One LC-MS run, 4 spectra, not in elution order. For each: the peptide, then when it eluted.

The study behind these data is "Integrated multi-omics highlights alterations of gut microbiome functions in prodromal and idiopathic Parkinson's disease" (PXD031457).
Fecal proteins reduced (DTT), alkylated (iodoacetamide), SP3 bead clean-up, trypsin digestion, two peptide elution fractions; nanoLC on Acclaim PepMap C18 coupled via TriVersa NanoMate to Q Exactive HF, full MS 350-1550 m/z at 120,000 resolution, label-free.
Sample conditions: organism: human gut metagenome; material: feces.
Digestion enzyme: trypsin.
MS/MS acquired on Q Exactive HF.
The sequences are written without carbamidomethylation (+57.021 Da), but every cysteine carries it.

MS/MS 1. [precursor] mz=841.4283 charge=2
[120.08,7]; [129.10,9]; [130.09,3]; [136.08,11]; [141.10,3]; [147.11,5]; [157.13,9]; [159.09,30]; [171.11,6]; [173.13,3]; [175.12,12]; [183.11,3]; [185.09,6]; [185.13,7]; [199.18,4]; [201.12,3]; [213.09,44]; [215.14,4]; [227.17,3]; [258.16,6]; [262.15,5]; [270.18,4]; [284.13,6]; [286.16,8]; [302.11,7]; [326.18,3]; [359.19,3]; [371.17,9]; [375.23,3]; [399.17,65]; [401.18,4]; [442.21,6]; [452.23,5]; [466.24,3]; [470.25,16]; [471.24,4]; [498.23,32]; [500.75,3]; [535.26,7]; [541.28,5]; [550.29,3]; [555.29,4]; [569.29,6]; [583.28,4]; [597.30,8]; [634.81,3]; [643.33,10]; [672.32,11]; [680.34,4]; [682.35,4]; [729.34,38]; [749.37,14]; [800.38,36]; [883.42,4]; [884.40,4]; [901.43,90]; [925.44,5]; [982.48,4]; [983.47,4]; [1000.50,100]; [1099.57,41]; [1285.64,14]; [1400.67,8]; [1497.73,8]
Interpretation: IAPDWVVTAGHCISR
Estimated confidence: 0.99
Peaks accounted for: 1000.50 y9, 901.43 y8, 399.17 internal PDW, 213.09 internal PD, 1099.57 y10, 729.34 y6, 800.38 y7, 498.23 internal PDWV, 159.09 immonium W, 749.37 y13++, 1285.64 y11, 175.12 y1, 672.32 y5, 643.33 y11++, 157.13 a2, 597.30 internal PDWVV, 1497.73 y13, 1400.67 y12, 286.16 internal WV, 535.26 y4, 302.11 internal DW, 185.13 b2, 185.09 internal PD-CO, 258.16 internal WV-CO, 284.13 internal APD, 262.15 y2, 541.28 y10-H2O++, 401.18 internal DWV, 983.47 y9-NH3, 982.48 y9-H2O, 884.40 y8-NH3, 583.28 b5, 883.42 y8-H2O, 555.29 a5, 682.35 b6, 634.81 y11-NH3++, 201.12 internal VT, 375.23 y3, 550.29 y10++, 500.75 y9++, 183.11 internal VT-H2O, 173.13 internal VT-CO
RT: 80.2 min

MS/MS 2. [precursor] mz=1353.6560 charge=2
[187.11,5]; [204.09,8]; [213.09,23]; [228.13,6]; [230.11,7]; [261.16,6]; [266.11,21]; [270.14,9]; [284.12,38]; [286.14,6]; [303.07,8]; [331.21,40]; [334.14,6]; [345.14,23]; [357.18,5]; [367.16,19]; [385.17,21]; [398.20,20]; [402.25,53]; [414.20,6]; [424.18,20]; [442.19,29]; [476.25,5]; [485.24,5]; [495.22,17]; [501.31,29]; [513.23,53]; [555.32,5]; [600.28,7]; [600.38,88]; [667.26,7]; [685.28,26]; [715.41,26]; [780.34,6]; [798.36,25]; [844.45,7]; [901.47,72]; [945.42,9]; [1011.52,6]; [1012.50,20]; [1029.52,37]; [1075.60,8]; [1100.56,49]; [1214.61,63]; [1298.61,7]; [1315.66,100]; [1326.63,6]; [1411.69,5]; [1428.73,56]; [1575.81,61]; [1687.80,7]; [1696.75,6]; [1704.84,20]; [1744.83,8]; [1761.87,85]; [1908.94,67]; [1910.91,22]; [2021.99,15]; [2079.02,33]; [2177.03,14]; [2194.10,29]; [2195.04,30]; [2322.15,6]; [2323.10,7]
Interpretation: DPATGAN[Deamidated]GLFGEFLTNAQGEDVVAGVR
Estimated confidence: 0.98
Peaks accounted for: 1315.66 y13, 600.38 y6, 1761.87 y17, 901.47 y9, 1908.94 y18, 1214.61 y12, 1575.81 y15, 1428.73 y14, 402.25 y4, 513.23 b6, 1100.56 y11, 331.21 y3, 284.12 b3, 1029.52 y10, 2079.02 y20, 501.31 y5, 2194.10 y21, 442.19 b5, 685.28 b8, 715.41 y7, 798.36 b9, 345.14 internal TGAN[Deamidated], 213.09 b2, 266.11 b3-H2O, 385.17 b4, 1704.84 y16, 398.20 internal PATGA, 1012.50 y10-NH3, 424.18 b5-H2O, 367.16 b4-H2O, 495.22 b6-H2O, 2021.99 y19, 2177.03 y21-NH3, 270.14 internal PAT, 945.42 b10, 1744.83 y17-NH3, 1298.61 y13-NH3, 844.45 y8, 1687.80 y16-NH3, 230.11 internal ATG, 667.26 b8-H2O, 334.14 internal FGE, 286.14 internal N[Deamidated]GL, 780.34 b9-H2O, 1011.52 y19++, 261.16 internal LF, 414.20 a5, 228.13 internal VAG, 2322.15 y23, 485.24 a6, 1411.69 y14-NH3, 476.25 internal FLTN, 357.18 a4
RT: 116.2 min

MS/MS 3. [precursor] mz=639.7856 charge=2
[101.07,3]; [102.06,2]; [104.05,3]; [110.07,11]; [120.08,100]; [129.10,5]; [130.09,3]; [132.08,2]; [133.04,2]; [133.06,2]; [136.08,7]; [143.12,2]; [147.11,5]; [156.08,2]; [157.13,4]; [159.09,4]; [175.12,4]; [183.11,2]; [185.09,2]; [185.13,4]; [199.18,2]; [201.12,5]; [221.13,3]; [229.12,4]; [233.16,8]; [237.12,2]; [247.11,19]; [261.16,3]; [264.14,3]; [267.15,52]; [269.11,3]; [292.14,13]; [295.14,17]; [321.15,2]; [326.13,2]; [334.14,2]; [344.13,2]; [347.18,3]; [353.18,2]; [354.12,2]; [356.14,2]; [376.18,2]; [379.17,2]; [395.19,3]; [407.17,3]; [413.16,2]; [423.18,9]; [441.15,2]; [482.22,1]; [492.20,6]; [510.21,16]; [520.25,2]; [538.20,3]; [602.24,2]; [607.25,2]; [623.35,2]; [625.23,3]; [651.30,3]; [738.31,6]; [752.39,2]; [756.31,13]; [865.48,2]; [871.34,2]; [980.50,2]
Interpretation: FFLDPGHMSPM
Estimated confidence: 0.99
Peaks accounted for: 120.08 immonium F, 267.15 a2, 247.11 y2, 295.14 b2, 510.21 internal PGHMS, 756.31 y7, 292.14 internal PGH, 110.07 immonium H, 423.18 internal PGHM, 233.16 internal FL-CO, 738.31 y7-H2O, 201.12 internal LD-CO, 229.12 internal LD, 104.05 immonium M, 269.11 internal HM, 407.17 internal DPGH, 261.16 internal FL, 376.18 internal FLD, 185.09 internal SP, 356.14 internal HMS, 602.24 y5, 334.14 y3, 871.34 y8, 326.13 internal GHM, 413.16 internal GHMS
RT: 98.9 min

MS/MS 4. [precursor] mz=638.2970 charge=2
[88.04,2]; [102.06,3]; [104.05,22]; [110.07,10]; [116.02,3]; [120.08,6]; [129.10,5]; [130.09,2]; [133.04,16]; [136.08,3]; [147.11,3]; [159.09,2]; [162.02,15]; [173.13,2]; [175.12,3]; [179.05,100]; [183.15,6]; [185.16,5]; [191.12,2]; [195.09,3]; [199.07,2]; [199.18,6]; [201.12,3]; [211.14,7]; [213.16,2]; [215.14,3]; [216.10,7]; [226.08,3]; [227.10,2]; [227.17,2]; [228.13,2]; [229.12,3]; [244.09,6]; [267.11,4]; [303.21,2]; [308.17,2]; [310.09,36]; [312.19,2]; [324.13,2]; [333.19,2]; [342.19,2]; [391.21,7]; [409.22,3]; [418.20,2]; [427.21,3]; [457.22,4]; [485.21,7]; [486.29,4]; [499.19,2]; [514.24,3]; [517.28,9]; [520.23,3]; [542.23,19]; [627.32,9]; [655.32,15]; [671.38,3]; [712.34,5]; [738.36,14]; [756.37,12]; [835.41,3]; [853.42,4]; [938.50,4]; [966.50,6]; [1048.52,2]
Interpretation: AFEHGITPIMC
Estimated confidence: 0.99
Peaks accounted for: 179.05 y1, 310.09 y2, 104.05 immonium M, 542.23 b5, 133.04 immonium C(cam), 655.32 b6, 738.36 b7-H2O, 756.37 b7, 110.07 immonium H, 627.32 a6, 485.21 b4, 211.14 internal PI, 966.50 b9, 120.08 immonium F, 183.15 internal PI-CO, 267.11 internal EH, 457.22 a4, 853.42 b8, 938.50 a9, 427.21 b8++, 195.09 internal HG, 102.06 immonium E, 409.22 internal HGIT, 835.41 b8-H2O, 215.14 internal IT, 418.20 b8-H2O++, 308.17 internal HGI, 312.19 internal ITP, 324.13 internal EHG, 191.12 a2, 342.19 internal PIM
RT: 72.8 min